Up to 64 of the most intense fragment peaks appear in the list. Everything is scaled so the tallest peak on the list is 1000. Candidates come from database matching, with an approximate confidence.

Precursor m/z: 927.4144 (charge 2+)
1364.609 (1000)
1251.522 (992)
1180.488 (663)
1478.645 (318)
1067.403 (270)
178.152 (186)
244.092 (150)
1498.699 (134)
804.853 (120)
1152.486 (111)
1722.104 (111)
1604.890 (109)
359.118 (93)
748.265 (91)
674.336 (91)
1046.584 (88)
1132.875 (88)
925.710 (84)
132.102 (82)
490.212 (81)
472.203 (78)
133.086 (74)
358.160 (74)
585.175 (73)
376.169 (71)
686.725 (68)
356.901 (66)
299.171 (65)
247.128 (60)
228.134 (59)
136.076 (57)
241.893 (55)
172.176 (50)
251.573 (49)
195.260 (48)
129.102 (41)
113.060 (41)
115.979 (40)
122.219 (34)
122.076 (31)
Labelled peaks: y1 132.10 | immonium Y 136.08 | internal LN 228.13 | internal NE 244.09 | y2 247.13 | internal ALN 299.17 | y3-H2O 358.16 | internal NED 359.12 | y3 376.17 | y4-H2O 472.20 | y4 490.21 | y6 674.34 | b9 1067.40 | a10 1152.49 | b10 1180.49 | b11 1251.52 | b12 1364.61 | b13 1478.65
Best hit: [Gln->pyro-Glu]-QDAYDGRDYIALNEDL
Est. probability: 45%
Next best: [Gln->pyro-Glu]-QDAYDGRDYLALNEDL [45%]
Mass alone cannot separate the I and L versions.
Measured neutral mass: 1852.814 Da

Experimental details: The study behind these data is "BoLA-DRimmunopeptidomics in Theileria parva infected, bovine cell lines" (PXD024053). In terms of species, the sample is from Bos taurus. Protease treatment was omitted before the peptides were measured.